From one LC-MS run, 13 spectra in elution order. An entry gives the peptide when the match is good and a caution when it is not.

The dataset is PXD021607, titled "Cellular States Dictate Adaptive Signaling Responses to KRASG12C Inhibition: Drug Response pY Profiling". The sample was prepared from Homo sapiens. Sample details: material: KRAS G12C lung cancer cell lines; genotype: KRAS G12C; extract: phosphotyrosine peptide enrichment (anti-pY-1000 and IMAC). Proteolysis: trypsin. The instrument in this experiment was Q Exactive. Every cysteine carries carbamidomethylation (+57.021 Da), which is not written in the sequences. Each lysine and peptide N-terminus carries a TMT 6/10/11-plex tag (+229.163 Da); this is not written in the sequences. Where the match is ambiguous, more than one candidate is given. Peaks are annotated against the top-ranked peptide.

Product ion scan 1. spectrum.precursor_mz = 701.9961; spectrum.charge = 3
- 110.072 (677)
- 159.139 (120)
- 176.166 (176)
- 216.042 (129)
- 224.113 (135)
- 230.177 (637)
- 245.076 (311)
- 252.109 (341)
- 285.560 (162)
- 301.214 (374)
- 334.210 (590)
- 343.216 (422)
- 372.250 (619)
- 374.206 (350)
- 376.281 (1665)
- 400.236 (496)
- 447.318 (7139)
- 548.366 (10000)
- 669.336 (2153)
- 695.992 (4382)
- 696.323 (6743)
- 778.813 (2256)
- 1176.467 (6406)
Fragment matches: 376.281 is y1 +K | 447.318 is y2 +A | 548.366 is y3 +T | 343.216 is y4^2 +H | 400.236 is y5^2 +N | 301.214 is b1 +A | 372.250 is b2 +A | 1176.467 is b8 | 778.813 is b11^2 +ENH | 334.210 is y4-18^2 | 669.336 is prec-98^3 | 695.992 is prec-18^3 | 696.323 is prec-17^3 | 252.109 is int. NH | 110.072 is immonium H | 216.042 is immonium Y(ph)
Candidate sequences:
#1 AASY[+79.9663]TEEDENHTAK, 0.90
Molecular formula: C80[13C]8H137N20[15N]2O35P | Theoretical neutral mass: 2102.9563 Da | Precursor neutral mass: 2102.966 Da

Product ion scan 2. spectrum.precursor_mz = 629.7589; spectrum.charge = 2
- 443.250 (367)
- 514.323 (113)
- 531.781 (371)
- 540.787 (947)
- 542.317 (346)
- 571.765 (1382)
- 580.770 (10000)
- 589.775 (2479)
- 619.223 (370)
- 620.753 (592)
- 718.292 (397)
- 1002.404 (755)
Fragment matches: 619.223 is y4 | 718.292 is y5 +V | 443.250 is b3-98 | 542.317 is b4-98 | 580.770 is prec-98^2 | 620.753 is prec-18^2
Candidate sequences:
#1 S[+79.9663]GSVSNY[+79.9663]R, 0.50
#2 SGS[+79.9663]VSNY[+79.9663]R, 0.35
#3 something else, 0.15
These differ only in where the modification sits.
Precursor neutral mass: 1257.503 Da

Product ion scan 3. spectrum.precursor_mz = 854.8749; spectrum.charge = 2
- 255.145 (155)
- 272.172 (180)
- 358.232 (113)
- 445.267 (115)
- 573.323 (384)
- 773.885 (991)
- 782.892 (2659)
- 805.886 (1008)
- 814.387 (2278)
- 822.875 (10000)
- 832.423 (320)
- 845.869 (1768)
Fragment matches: 272.172 is y2 +PR | 358.232 is b2 +GA | 445.267 is b3 +S | 573.323 is b4 +Q | 832.423 is b7 +AGM | 255.145 is y2-17 | 805.886 is prec-98^2 | 822.875 is prec-64^2 | 845.869 is prec-18^2
Candidate sequences:
#1 GASQAGMTGY[+79.9663]GM[+15.9949]PR, 0.75
#2 GASQAGMT[+79.9663]GYGM[+15.9949]PR, 0.10
These differ only in where the modification sits.
Precursor neutral mass: 1707.735 Da

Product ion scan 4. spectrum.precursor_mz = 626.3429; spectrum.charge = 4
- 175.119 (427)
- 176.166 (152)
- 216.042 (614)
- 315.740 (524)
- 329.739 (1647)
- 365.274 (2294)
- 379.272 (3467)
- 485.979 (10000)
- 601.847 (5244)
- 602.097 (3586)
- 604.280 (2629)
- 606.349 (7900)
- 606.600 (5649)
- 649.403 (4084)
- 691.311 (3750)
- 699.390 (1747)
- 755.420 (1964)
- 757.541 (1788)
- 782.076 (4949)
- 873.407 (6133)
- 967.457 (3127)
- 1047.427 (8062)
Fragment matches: 175.119 is y1 +R | 604.280 is y8 | 691.311 is y9 +S | 1047.427 is y11 +IY[+79.9663] | 873.407 is y15^2 | 329.739 is b2^2 +KA | 757.541 is b3 +V | 379.272 is b3^2 | 485.979 is b7^3 | 601.847 is prec-98^4 | 699.390 is int. PKED | 216.042 is immonium Y(ph) | 602.097 is prec-98^4 13C
Candidate sequences:
#1 KAVPKEDIY[+79.9663]SGGGGGGSR, 0.90
Molecular formula: C97[13C]12H180N26[15N]3O35P | Theoretical neutral mass: 2501.3248 Da | Precursor neutral mass: 2501.342 Da

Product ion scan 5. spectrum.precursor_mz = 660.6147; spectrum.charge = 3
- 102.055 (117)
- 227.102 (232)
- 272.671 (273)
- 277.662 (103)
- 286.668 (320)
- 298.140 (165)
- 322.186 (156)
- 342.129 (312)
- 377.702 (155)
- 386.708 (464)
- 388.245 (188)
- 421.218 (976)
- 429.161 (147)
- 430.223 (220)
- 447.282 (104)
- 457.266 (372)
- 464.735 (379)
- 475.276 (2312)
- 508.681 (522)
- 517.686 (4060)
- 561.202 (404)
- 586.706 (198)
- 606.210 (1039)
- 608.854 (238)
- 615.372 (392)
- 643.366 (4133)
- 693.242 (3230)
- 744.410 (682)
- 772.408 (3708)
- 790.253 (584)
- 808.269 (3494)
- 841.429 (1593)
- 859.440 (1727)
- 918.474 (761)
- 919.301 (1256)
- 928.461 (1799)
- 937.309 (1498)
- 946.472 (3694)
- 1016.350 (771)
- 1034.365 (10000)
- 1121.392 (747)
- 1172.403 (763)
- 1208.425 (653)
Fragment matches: 606.210 is y4 | 693.242 is y5 +S | 808.269 is y6 +D | 937.309 is y7 +E | 1034.365 is y8 +P | 517.686 is y8^2 | 1121.392 is y9 +S | 561.202 is y9^2 | 1208.425 is y10 +S | 388.245 is b2 +AS | 475.276 is b3 +S | 643.366 is b5 +PA | 772.408 is b6 +E | 859.440 is b7 +S | 946.472 is b8 +S | 790.253 is y6-18 | 919.301 is y7-18 | 1016.350 is y8-18 | 508.681 is y8-18^2 | 457.266 is b3-18 | 841.429 is b7-18 | 928.461 is b8-18 | 447.282 is a3 | 744.410 is a6 | 918.474 is a8 | 227.102 is int. PE | 298.140 is int. PAE | 342.129 is int. PED | 429.161 is int. SPED | 102.055 is immonium E
Candidate sequences:
#1 ASSPAESSPEDSGY[+79.9663]MR, 0.99
Molecular formula: C75[13C]4H124N20[15N]O34PS | Theoretical neutral mass: 1978.8182 Da | Precursor neutral mass: 1978.822 Da

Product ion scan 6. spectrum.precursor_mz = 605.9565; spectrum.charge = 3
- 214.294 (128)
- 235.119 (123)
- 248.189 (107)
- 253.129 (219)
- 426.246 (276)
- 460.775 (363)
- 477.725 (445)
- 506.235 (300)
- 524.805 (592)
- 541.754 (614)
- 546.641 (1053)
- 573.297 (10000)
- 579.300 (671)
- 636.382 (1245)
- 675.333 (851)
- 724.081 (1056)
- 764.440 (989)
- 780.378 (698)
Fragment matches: 426.246 is y4 | 636.382 is y6 +PL | 764.440 is y8 +GA | 460.775 is y9^2 +R | 524.805 is y10^2 +Q | 477.725 is b6-98^2 | 506.235 is b7-98^2 | 541.754 is b8-98^2 | 675.333 is b11-98^2 | 573.297 is prec-98^3
Candidate sequences:
#1 AGY[+79.9663]S[+79.9663]QRGAPLGPPR, 0.99
Molecular formula: C70[13C]4H121N22[15N]O26P2 | Theoretical neutral mass: 1814.8433 Da | Precursor neutral mass: 1814.848 Da

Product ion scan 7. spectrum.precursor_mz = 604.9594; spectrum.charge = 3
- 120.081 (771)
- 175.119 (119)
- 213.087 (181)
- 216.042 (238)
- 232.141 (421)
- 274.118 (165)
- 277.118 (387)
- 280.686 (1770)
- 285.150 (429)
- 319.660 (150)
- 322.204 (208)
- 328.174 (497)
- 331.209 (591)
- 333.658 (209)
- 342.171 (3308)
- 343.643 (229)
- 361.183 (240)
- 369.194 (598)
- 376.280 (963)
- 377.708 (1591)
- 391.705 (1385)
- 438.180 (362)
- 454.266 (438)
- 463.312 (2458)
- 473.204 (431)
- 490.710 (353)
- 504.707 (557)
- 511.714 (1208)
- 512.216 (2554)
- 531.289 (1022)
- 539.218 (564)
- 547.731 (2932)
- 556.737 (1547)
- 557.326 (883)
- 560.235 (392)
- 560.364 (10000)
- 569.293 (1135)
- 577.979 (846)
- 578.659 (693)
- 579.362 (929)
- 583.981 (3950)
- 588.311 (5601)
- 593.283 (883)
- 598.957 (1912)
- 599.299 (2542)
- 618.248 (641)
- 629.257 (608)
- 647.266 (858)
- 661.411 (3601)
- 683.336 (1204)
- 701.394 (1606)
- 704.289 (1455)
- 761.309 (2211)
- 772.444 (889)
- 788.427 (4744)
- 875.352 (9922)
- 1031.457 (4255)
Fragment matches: 175.119 is y1 +R | 232.141 is y2 +G | 361.183 is y3 +E | 531.289 is y5 +GL | 588.311 is y6 +G | 701.394 is y7 +L | 788.427 is y8 +S | 1031.457 is y9 +Y[+79.9663] | 454.266 is b2 +SH | 569.293 is b3 +D | 285.150 is b3^2 | 683.336 is b4 +N | 342.171 is b4^2 | 391.705 is b5^2 +V | 556.737 is b7^2 +Y[+79.9663]S | 333.658 is b4-17^2 | 504.707 is b6-17^2 | 547.731 is b7-18^2 | 598.957 is prec-18^3 | 216.042 is immonium Y(ph)
Candidate sequences:
#1 SHDNVY[+79.9663]SLGGLEGR, 0.90
Molecular formula: C71[13C]4H119N21[15N]O28P | Theoretical neutral mass: 1811.8406 Da | Precursor neutral mass: 1811.856 Da

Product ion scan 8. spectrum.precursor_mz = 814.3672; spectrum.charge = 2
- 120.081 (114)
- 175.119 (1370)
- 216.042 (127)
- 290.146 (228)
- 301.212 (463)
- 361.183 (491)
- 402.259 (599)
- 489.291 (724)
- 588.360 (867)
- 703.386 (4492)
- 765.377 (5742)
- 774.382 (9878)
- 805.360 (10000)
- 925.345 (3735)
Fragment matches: 175.119 is y1 +R | 290.146 is y2 +D | 361.183 is y3 +A | 925.345 is y7 | 301.212 is b1 +A | 402.259 is b2 +T | 489.291 is b3 +S | 588.360 is b4 +V | 703.386 is b5 +D | 765.377 is prec-98^2 | 805.360 is prec-18^2 | 120.081 is immonium F | 216.042 is immonium Y(ph)
Candidate sequences:
#1 ATSVDY[+79.9663]SSFADR, 0.90
#2 ATSVDYSS[+79.9663]FADR, 0.05
These differ only in where the modification sits.
Molecular formula: C64[13C]4H104N16[15N]O27P | Theoretical neutral mass: 1626.7130 Da | Precursor neutral mass: 1626.720 Da

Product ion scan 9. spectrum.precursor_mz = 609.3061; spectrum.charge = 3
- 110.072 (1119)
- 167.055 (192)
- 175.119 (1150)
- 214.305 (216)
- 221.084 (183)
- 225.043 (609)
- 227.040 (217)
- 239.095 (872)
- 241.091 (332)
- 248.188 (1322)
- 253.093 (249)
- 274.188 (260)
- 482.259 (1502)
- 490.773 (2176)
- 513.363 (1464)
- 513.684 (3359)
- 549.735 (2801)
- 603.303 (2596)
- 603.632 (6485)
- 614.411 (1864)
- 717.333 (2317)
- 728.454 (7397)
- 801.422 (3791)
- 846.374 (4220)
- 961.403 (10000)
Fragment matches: 175.119 is y1 +R | 274.188 is y2 +V | 717.333 is y5 +Y[+79.9663]SL | 846.374 is y6 +E | 961.403 is y7 +D | 549.735 is y8^2 +H | 513.363 is b3 +IGI | 614.411 is b4 +T | 728.454 is b5 +N | 490.773 is b7^2 +HD | 482.259 is b7-17^2 | 603.303 is prec-18^3 | 603.632 is prec-17^3 | 253.093 is int. HD | 110.072 is immonium H
Candidate sequences:
#1 IGITNHDEY[+79.9663]SLVR, 0.99
Molecular formula: C74[13C]4H126N20[15N]O27P | Theoretical neutral mass: 1824.8974 Da | Precursor neutral mass: 1824.896 Da

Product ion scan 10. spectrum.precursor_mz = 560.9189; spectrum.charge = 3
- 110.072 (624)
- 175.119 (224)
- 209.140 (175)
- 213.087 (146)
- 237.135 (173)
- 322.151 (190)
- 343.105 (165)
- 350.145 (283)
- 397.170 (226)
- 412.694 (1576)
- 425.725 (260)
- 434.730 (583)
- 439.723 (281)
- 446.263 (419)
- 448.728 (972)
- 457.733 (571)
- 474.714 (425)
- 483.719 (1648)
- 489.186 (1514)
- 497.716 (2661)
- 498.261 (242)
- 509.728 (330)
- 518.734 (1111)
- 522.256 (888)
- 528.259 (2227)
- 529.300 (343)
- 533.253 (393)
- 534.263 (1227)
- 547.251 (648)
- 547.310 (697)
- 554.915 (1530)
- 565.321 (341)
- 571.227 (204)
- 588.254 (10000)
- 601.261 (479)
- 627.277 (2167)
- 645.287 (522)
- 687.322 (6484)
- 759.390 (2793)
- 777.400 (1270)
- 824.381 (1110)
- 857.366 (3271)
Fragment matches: 175.119 is y1 +R | 489.186 is y3 +Y[+79.9663]A | 588.254 is y4 +V | 687.322 is y5 +V | 824.381 is y6 +H | 412.694 is y6^2 | 518.734 is y8^2 +PD | 397.170 is b1 +S[+79.9663] | 645.287 is b3 +FT | 857.366 is b5 +PD | 497.716 is b6^2 +H | 547.251 is b7^2 +V | 571.227 is y4-17 | 509.728 is y8-18^2 | 446.263 is b2-98 | 547.310 is b3-98 | 627.277 is b3-18 | 759.390 is b5-98 | 448.728 is b6-98^2 | 498.261 is b7-98^2 | 528.259 is prec-98^3 | 554.915 is prec-18^3 | 209.140 is int. HV-28 | 213.087 is int. PD | 237.135 is int. HV | 343.105 is int. VY[+79.9663] | 350.145 is int. PDH | 110.072 is immonium H
Candidate sequences:
#1 S[+79.9663]FTPDHVVY[+79.9663]AR, 0.98
Molecular formula: C67[13C]4H108N17[15N]O25P2 | Theoretical neutral mass: 1679.7313 Da | Precursor neutral mass: 1679.735 Da

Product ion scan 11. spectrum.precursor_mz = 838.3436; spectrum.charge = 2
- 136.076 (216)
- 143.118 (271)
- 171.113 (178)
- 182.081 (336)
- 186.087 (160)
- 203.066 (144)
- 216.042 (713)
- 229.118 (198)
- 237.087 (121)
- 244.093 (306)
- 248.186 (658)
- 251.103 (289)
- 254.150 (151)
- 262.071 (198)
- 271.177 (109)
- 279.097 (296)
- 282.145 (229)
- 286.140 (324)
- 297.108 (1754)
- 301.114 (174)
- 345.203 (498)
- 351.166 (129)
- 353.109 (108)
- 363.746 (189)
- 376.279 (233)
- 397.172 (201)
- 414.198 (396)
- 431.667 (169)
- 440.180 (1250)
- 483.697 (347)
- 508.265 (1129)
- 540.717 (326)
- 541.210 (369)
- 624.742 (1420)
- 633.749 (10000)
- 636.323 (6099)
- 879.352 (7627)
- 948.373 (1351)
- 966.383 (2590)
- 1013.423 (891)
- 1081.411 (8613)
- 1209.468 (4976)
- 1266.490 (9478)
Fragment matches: 182.081 is y1 +Y | 297.108 is y2 +D | 508.265 is b2 +DY | 636.323 is b3 +Q | 879.352 is b4 +Y[+79.9663] | 966.383 is b5 +S | 1081.411 is b6 +D | 1209.468 is b7 +Q | 1266.490 is b8 +G | 279.097 is y2-18 | 948.373 is b5-18 | 143.118 is int. GI-28 | 171.113 is int. GI | 186.087 is int. QG | 203.066 is int. SD | 229.118 is int. ID | 244.093 is int. DQ | 286.140 is int. GID | 301.114 is int. DQG | 414.198 is int. DQGI | 136.076 is immonium Y | 216.042 is immonium Y(ph)
Candidate sequences:
#1 DYQY[+79.9663]SDQGIDY, 0.99
Molecular formula: C68[13C]4H100N14[15N]O29P | Theoretical neutral mass: 1674.6654 Da | Precursor neutral mass: 1674.673 Da

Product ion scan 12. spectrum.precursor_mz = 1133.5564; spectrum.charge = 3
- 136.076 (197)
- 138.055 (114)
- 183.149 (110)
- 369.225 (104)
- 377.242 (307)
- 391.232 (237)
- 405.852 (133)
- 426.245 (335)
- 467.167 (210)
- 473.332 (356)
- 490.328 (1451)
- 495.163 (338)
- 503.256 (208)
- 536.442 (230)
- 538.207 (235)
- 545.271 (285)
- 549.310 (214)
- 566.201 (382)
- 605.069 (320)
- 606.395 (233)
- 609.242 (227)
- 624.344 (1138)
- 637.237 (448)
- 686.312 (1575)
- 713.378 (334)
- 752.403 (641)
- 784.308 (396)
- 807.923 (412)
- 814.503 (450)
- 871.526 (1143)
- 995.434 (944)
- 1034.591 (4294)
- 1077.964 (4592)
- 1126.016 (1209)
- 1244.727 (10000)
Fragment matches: 369.225 is y3 +PPR | 426.245 is y4 +G | 624.344 is y6 +PT | 752.403 is y7 +Q | 995.434 is y8 +Y[+79.9663] | 686.312 is y12^2 | 1077.964 is y19^2 | 377.242 is b1 +F | 490.328 is b2 +I | 814.503 is b5 +PIN | 871.526 is b6 +G | 1034.591 is b7 +Y | 1244.727 is b9 +PI | 495.163 is int. PPGY[+79.9663] | 545.271 is int. PINGY | 566.201 is int. PPGY[+79.9663]A | 637.237 is int. PPGY[+79.9663]AA | 136.076 is immonium Y
Candidate sequences:
#1 FIPINGYPIPPGY[+79.9663]AAFPAAHY[+79.9663]QPTGPPR, 0.90
Molecular formula: C154[13C]4H227N36[15N]O43P2 | Theoretical neutral mass: 3397.6293 Da | Precursor neutral mass: 3397.647 Da

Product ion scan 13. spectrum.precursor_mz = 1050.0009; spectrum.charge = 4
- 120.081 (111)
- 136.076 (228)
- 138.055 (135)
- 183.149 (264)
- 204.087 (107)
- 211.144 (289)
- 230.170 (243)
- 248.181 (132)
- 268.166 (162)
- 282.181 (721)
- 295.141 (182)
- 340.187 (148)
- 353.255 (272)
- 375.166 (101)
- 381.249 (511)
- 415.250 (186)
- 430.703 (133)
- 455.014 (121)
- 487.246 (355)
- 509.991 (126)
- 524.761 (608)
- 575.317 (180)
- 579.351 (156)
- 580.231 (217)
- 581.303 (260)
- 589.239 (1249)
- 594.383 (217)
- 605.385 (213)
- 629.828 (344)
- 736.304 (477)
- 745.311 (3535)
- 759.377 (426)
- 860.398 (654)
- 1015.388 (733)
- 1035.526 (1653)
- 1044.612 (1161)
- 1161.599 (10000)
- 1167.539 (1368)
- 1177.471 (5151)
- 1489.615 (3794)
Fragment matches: 1177.471 is y10 | 589.239 is y10^2 | 1489.615 is y14 | 745.311 is y14^2 | 1161.599 is b10 | 580.231 is y10-18^2 | 736.304 is y14-18^2 | 860.398 is b7-18 | 183.149 is int. IP-28 | 211.144 is int. IP | 268.166 is int. GIP | 282.181 is int. PIA | 381.249 is int. IGIP | 579.351 is int. PIAVPT | 136.076 is immonium Y | 230.170 is whole tag
Candidate sequences:
#1 ENSGSSSIGIPIAVPTPS[+79.9663]PPTIGPAAPGSAPGSQY[+79.9663]GTMTR, 0.30
#2 ENSGSSSIGIPIAVPT[+79.9663]PSPPTIGPAAPGSAPGSQY[+79.9663]GTMTR, 0.25
#3 ENSGSSSIGIPIAVPTPSPPT[+79.9663]IGPAAPGSAPGSQY[+79.9663]GTMTR, 0.05
#4 something else, 0.40
These differ only in where the modification sits.
Precursor neutral mass: 4195.974 Da